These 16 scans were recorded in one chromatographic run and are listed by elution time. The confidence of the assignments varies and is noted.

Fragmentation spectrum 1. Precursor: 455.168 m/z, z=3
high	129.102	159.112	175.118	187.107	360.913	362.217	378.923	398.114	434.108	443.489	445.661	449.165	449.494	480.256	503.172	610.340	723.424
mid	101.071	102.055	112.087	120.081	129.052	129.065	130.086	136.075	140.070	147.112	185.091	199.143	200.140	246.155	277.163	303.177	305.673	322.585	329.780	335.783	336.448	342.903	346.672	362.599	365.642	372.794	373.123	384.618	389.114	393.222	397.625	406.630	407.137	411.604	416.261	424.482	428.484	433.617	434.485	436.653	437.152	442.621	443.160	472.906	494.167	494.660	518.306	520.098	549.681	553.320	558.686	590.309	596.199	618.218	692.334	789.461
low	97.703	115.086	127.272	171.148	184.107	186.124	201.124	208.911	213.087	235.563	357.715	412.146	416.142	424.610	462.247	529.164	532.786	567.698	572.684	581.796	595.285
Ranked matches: {"QTEDC(+57.02)PDSFAR and a calcium ion in place of two protons (+37.947 Da), position not fixed by the fragments": "90%"}
Source protein: Electron carrier protein (BATR1942_02915, A0ABN3Z7X8)
Neutral mass: 1362.482 Da
Ion assignments:
ion	m/z
y4	480.256
precursor-NH3^3+	449.494
y1	175.118
precursor-H2O^3+	449.165
y8^2+	503.172
imm. E	102.055
y3	393.222
y8^3+	335.783
y2	246.155
y9-H2O^2+	558.686
a1	101.071
y10^2+	618.218
y8-NH3^2+	494.660
imm. F	120.081
imm. R-NH3	112.087
y8-H2O^2+	494.167
y6	692.334
y6^2+	346.672
b2-NH3	213.087
y4-H2O	462.247
y9^2+	567.698
y5	595.285

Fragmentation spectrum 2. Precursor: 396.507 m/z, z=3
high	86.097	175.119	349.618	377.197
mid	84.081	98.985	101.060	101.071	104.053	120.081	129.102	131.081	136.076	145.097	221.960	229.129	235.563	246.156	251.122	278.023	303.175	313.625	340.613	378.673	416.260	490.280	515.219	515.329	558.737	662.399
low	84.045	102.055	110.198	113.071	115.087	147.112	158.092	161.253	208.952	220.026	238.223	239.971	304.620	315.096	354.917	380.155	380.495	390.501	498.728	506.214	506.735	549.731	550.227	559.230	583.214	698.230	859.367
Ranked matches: {"ASSADIDLMAR with a calcium ion in place of two protons (+37.947 Da); the site is not settled": "90%"}
Source protein: Cell wall hydrolase (BATR1942_19960, A0ABM5M444)
Neutral mass: 1186.499 Da
Ion assignments:
ion	m/z
imm. L/I	86.097
y3	377.197
y1	175.119
y4	490.280
y2	246.156
imm. M	104.053
y10^2+	558.737
y9^2+	515.219
y2-NH3	229.129
a2	131.081
precursor-H2O^3+	390.501
b7	698.230
y9-H2O^2+	506.214
y10-NH3^2+	550.227
y10-H2O^2+	549.731
y1-NH3	158.092

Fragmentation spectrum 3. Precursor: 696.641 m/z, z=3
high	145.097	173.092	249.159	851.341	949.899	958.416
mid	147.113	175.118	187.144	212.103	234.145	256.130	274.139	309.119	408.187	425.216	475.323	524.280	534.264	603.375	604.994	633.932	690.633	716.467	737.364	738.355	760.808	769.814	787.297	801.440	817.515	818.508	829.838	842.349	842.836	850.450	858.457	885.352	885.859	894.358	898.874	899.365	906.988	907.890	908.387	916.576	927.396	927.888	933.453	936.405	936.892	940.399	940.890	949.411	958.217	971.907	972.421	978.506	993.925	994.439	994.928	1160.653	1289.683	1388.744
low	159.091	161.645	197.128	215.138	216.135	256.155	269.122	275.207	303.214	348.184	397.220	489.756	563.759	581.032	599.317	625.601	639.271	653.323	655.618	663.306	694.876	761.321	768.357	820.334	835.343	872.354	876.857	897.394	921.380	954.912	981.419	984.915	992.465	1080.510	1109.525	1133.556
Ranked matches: {"TATIYMTFENSKEWNSK with a calcium ion in place of two protons (+37.947 Da) (unlocalised)": "90%"}
Source protein: Spore coat protein GerQ (BATR1942_16855, A0ABM5M289)
Neutral mass: 2086.901 Da
Ion assignments:
ion	m/z
a2	145.097
y15^2+	958.416
y13^2+	851.341
b2	173.092
y15-NH3^2+	949.899
y14^2+ M+1	908.387
y13-NH3^2+	842.836
y15-H2O^2+	949.411
int TI-CO	187.144
y13-H2O^2+	842.349
b3-H2O	256.130
y14^2+	907.890
b15^2+	927.888
y12^2+	769.814
y14-NH3^2+	899.365
b3	274.139
y16^2+	993.925
precursor-H2O^3+	690.633
y1	147.113
y14-H2O^2+	898.874
y4	534.264
y2	234.145
y12-H2O^2+	760.808
y16-H2O^2+	984.915
int TI	215.138
y5	663.306
y8	992.465
y3	348.184
imm. W	159.091
int TI-H2O	197.128
y2-H2O	216.135

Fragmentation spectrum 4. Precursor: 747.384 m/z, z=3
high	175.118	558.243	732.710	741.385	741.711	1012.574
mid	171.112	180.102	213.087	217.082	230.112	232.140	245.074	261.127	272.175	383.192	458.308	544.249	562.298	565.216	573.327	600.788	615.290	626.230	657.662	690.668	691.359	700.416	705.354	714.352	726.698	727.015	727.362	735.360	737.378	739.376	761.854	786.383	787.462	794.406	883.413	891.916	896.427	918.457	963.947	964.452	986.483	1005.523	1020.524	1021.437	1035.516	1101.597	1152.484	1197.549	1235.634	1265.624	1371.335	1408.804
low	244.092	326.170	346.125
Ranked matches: {"VAVTGQTHGPELPQSIELIGR and a calcium ion in place of two protons (+37.947 Da), position not fixed by the fragments": "40%", "none of these": "60%"}
Neutral mass: 2239.130 Da
Ion assignments:
ion	m/z
y9	1012.574
b11^2+	558.243
precursor-NH3^3+	741.711
y1	175.118
b2	171.112
b17^2+	891.916
y7	787.462
y19^2+	1035.516
y20^3+	714.352
y2	232.140
y4	458.308
b8	794.406
b15-H2O^2+	761.854

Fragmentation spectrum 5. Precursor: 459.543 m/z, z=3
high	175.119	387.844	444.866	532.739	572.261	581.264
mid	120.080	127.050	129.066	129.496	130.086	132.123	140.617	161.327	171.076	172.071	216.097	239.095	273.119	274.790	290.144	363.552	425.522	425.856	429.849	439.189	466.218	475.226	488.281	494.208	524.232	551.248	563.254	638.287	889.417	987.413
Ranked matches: {"TNPDYLFVVDR and a calcium ion in place of two protons (+37.947 Da), position not fixed by the fragments": "90%"}
Source protein: Iron-siderophore ABC transporter (Binding lipoprotein) (BATR1942_20615, A0ABM5M4E2)
Neutral mass: 1375.607 Da
Ion assignments:
ion	m/z
y1	175.119
y9-H2O^2+	572.261
y9^2+	581.264
y9^3+	387.844
y8^2+	532.739
imm. F	120.080
y10^3+	425.856
b2	216.097
y4	488.281
y10^2+	638.287
y8-NH3^2+	524.232
y2	290.144
y2-NH3	273.119

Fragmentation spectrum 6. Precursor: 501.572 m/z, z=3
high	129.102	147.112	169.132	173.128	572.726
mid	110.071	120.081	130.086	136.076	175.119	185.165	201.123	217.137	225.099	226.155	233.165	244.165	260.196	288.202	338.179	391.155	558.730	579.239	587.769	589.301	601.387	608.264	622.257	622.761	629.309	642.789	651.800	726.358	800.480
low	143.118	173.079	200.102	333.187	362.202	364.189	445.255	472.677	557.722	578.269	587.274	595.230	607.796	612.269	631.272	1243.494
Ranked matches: {"SLEGQVESFEVIK, carrying a calcium ion in place of two protons (+37.947 Da) at an undetermined site": "40%", "none of these": "60%"}
Neutral mass: 1501.694 Da
Ion assignments:
ion	m/z
a2	173.128
y1	147.112
y1-H2O	129.102
imm. F	120.081
y1-NH3	130.086
y11-H2O^2+	642.789
b2	201.123
y11^2+	651.800
y2	260.196
y10-H2O^2+	578.269
y10^2+	587.274

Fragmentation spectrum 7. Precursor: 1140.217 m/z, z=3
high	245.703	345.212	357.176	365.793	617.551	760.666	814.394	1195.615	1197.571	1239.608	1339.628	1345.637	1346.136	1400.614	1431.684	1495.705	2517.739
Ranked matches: {"LQDAEAVTIGKLNMDEFAMGSSTENSGFKPTK with an M+2 precursor": "45%", "LQDAEAVTIGKLN(+0.98)MDEFAMGSSTENSGFKPTK with an M+1 precursor": "10%", "none of these": "45%"}
The 1 Da shift has two readings: isotope or deamidation.
Neutral mass: 3417.629 Da (M+2 peak)
Ion assignments for the leading candidate:
ion	m/z
y25^2+ M+1	1346.136
b3	357.176
y3	345.212
y25^2+	1345.637

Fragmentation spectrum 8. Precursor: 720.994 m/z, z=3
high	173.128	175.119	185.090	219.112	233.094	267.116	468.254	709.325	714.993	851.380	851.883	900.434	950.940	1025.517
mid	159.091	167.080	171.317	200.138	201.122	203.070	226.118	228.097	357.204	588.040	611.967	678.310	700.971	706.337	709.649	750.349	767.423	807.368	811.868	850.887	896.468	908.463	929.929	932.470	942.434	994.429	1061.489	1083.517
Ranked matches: {"EMTVSNIQQFYLEVHER with a calcium ion in place of two protons (+37.947 Da) (unlocalised)": "40%", "none of these": "60%"}
Neutral mass: 2159.960 Da
Ion assignments:
ion	m/z
precursor-H2O^3+	714.993
y1	175.119
y15^2+	950.940
a2	233.094
y14^2+	900.434
y13^2+	850.887
y15-NH3^2+	942.434
y12^2+	807.368
y11^2+	750.349

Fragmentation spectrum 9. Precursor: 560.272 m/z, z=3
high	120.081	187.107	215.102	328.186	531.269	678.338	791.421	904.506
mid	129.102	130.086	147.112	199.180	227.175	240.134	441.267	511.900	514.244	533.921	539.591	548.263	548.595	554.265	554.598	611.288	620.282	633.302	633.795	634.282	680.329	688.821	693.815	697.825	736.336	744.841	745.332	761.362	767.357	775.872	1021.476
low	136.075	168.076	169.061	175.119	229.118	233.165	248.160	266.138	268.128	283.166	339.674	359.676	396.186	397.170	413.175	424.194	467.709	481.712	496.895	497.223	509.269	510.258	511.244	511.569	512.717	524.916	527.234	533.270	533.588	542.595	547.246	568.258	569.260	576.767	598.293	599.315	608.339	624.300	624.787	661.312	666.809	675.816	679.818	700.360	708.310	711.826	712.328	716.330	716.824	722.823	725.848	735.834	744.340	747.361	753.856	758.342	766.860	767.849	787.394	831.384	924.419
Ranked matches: {"QGVEIVVESTGFFTK plus a calcium ion in place of two protons (+37.947 Da), site not determined": "90%"}
Source protein: Glyceraldehyde-3-phosphate dehydrogenase (BATR1942_14955, A0ABM5M1G9)
Neutral mass: 1677.794 Da
Ion assignments:
ion	m/z
imm. F	120.081
precursor-NH3^3+	554.598
precursor-H2O^3+	554.265
y1-H2O	129.102
y11^2+	633.302
y1-NH3	130.086
y12-H2O^2+	688.821
y1	147.112
y12^2+	697.825
y14-NH3^2+	767.357
y14^2+	775.872
int VEIV	441.267
y11-H2O^2+	624.300
y10^2+	576.767
b4-NH3	397.170
y11-NH3^2+	624.787
b3-NH3	268.128
y14-H2O^2+	766.860
b4-H2O	396.186
b2-NH3	169.061
y13^2+	747.361
y2	248.160
y5	599.315
b2-H2O	168.076
b6-H2O	608.339
b5-NH3	510.258
b5-H2O	509.269
y6	700.360
y7	787.394
y9^2+	527.234
y10-NH3^2+	568.258

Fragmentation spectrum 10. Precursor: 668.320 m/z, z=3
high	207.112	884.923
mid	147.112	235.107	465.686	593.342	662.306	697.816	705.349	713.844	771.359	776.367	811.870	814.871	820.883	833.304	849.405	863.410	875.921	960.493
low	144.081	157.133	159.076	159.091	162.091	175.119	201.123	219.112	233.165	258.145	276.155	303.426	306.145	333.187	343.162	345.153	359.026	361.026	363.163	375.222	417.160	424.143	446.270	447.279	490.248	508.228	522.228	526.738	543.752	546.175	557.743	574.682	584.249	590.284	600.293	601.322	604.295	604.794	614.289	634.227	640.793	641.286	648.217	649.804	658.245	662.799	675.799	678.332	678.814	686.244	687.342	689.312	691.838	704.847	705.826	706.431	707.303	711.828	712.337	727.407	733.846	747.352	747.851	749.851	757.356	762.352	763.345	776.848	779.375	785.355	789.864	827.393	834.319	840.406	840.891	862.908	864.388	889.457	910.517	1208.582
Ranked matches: unassigned
Neutral mass: 2001.938 Da

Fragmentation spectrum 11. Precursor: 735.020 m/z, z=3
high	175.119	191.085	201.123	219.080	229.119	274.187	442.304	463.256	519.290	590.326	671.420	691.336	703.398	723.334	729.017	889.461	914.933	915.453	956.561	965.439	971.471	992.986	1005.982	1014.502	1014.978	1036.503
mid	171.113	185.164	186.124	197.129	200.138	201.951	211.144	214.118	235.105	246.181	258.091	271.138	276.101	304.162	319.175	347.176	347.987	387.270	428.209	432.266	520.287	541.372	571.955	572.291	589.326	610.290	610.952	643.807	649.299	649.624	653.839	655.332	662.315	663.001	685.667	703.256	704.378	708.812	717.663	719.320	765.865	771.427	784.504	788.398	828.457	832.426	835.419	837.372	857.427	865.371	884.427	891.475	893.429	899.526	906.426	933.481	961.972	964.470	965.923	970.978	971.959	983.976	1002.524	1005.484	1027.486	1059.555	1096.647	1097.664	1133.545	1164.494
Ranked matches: {"MSGVDAIIFTAGIGENSVEVR, carrying a potassium ion in place of a proton (+37.956 Da) at an undetermined site": "90%"}
Source protein: Acetate kinase (ackA, A0ABN3ZCA5)
Neutral mass: 2202.038 Da
Ion assignments:
ion	m/z
y20^2+	1036.503
y2	274.187
precursor-H2O^3+	729.017
y1	175.119
y19^2+	992.986
a2	191.085
y20^3+	691.336
b2	219.080
y17^2+	914.933
y20-H2O^2+	1027.486
b3	276.101
y17-NH3^2+	906.426
b3-H2O	258.091
y10	1059.555
y7	832.426
y19-H2O^2+	983.976
y18^2+	964.470
y9	1002.524
y5	589.326

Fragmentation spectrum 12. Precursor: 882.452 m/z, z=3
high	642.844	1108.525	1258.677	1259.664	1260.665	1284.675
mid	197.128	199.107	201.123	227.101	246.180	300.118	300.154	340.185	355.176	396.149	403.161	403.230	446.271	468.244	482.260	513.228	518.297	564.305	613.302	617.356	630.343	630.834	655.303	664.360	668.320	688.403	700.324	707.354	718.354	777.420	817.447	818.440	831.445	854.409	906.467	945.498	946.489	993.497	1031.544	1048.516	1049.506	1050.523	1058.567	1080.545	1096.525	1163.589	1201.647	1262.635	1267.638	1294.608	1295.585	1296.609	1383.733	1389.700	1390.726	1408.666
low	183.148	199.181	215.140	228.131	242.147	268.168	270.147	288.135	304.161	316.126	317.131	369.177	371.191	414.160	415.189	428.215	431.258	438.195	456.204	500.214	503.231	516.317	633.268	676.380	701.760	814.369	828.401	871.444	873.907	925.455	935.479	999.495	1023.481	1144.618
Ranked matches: {"ADIISM(+15.99)SLGGPSDVPELQEAVSNAVK with an M+2 precursor": "65%", "ADIISMSLGGP(+15.99)SDVPELQEAVSNAVK with an M+2 precursor": "25%"}
The site of the modification is ambiguous.
Source protein: Intracellular serine protease (BATR1942_04315, A0ABM5LVQ0)
Neutral mass: 2644.334 Da (M+2 peak)
Ion assignments for the leading candidate:
ion	m/z
y12	1284.675
y12^2+	642.844
y9	945.498
y5	518.297
y8	817.447
y7	688.403
b3	300.154
y10	1058.567
y19-H2O^2+	946.489
y6	617.356
int PELQ	468.244
b5-H2O	482.260
y12-NH3	1267.638
y2	246.180
int PEL	340.185
y23-H2O^2+	1163.589
int PSD	300.118
y13	1383.733
int PELQEA	668.320
y4	431.258
int ELQ	371.191
int QEAV	428.215

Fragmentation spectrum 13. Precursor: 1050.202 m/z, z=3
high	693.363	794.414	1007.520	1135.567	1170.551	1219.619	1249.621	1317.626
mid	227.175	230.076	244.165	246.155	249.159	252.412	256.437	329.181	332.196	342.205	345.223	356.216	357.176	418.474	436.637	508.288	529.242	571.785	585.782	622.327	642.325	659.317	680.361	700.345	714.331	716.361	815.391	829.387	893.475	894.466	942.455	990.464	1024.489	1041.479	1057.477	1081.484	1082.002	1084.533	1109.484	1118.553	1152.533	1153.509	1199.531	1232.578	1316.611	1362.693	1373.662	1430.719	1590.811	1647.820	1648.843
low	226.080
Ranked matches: {"NN(+0.98)LQKDDIDLFLAGDLLNQNVTANYVAR": "60%", "N(+0.98)NLQKDDIDLFLAGDLLNQNVTANYVAR": "35%"}
The site of the modification is ambiguous.
Source protein: Stage V sporulation protein AD (BATR1942_09985, A0ABM5LYG5)
Neutral mass: 3147.584 Da
Ion assignments for the leading candidate:
ion	m/z
y11	1249.621
y7	794.414
y9	1007.520
y10	1135.567
b11	1317.626
b10	1170.551
y6	693.363
b22-H2O^2+	1219.619
b11^2+	659.317
b9	1057.477
y12	1362.693
y8	893.475
b10^2+	585.782
y5	622.327
y2	246.155
y11-NH3	1232.578
b8	942.455
b12	1430.719
y3	345.223
int LL	227.175
y14	1590.811
y15	1647.820
int N(+0.98)LQ	357.176
b10-H2O	1152.533
y4	508.288
b2	230.076
b9^2+	529.242
b10-NH3	1153.509
y10-NH3	1118.553
b6	714.331
int FLA	332.196

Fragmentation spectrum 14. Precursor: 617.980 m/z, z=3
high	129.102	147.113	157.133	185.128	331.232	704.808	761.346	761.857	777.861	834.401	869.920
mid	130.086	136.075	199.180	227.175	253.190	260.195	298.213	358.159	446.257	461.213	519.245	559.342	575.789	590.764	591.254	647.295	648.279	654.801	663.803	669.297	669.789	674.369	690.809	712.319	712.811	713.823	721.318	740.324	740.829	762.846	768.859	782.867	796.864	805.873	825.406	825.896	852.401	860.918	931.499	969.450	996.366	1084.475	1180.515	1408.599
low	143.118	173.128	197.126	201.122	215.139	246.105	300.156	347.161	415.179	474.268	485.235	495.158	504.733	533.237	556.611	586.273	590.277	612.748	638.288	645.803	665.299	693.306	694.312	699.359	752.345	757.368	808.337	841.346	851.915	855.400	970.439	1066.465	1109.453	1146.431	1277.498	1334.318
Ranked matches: no peptide assigned
Neutral mass: 1850.918 Da

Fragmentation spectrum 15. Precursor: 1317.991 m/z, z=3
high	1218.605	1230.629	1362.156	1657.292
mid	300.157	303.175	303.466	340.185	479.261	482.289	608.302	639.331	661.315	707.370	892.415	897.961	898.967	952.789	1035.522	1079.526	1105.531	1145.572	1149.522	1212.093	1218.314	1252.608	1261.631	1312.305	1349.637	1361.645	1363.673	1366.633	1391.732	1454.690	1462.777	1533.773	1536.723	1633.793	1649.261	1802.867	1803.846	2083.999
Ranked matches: {"GLEPIEPKEDLGIAANFLYTLNGEDPSPIEVEAFNK, carrying a sodium ion in place of a proton (+21.982 Da) at an undetermined site": "40%", "none of these": "60%"}
Neutral mass: 3950.951 Da
Ion assignments:
ion	m/z
y11	1230.629
b25^2+ M+1	1362.156
y30^2+	1657.292
int LEP	340.185
y6	707.370
precursor-NH3^3+	1312.305
b6	639.331
y5	608.302
y4	479.261
b25^2+	1361.645
b12-NH3	1261.631
b14	1462.777
b13	1391.732
b3	300.157
b17^2+	897.961
y19^2+	1079.526

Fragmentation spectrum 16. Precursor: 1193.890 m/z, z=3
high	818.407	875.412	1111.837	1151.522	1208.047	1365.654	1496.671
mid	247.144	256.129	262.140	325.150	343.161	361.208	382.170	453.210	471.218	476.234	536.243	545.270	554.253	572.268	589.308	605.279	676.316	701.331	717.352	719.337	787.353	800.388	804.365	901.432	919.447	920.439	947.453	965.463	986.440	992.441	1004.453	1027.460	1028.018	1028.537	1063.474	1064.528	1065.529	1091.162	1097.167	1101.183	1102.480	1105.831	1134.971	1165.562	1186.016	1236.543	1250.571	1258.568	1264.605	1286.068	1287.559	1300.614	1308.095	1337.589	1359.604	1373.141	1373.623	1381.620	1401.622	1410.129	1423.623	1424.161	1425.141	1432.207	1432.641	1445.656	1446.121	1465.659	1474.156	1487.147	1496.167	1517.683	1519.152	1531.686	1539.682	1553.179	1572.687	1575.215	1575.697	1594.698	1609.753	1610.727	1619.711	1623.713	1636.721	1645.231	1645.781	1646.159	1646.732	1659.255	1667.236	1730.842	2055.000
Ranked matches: {"FVPSASGATFVTPNPATGETLMTLFEAQAEDVDK and a calcium ion in place of two protons (+37.947 Da), position not fixed by the fragments": "90%"}
Source protein: Aldehyde dehydrogenase (BATR1942_08325, A0ABM5LXD2)
Neutral mass: 3578.648 Da
Ion assignments:
ion	m/z
y32^3+	1111.837
y10	1151.522
y13	1496.671
y22^2+	1208.047
y8	875.412
b9	818.407
y12	1365.654
y4	476.234
y2	262.140
b2	247.144
int PSASGA	471.218
y9	1004.453
y23^2+	1258.568
y11	1264.605
int PSAS	343.161
y6	676.316
int PSA	256.129
y3	361.208
y24^2+	1308.095
y29^2+	1539.682
y32^2+	1667.236
y28^2+	1496.167
b11 M+1	1065.529
y25^2+	1381.620
b9-H2O	800.388
y5	605.279
b11	1064.528
b6	589.308
y9-H2O	986.440
y7	804.365
y26-NH3^2+	1423.623
y20^2+	1102.480
b10	965.463
y14	1609.753
b8	717.352
b10-H2O	947.453
y30^2+	1575.215
y7-NH3	787.353
y25-NH3^2+	1373.141

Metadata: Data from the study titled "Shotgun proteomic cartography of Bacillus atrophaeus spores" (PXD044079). The sample derives from Bacillus atrophaeus ATCC 9372. Proteolysis was carried out with trypsin. Instrument: Q Exactive HF.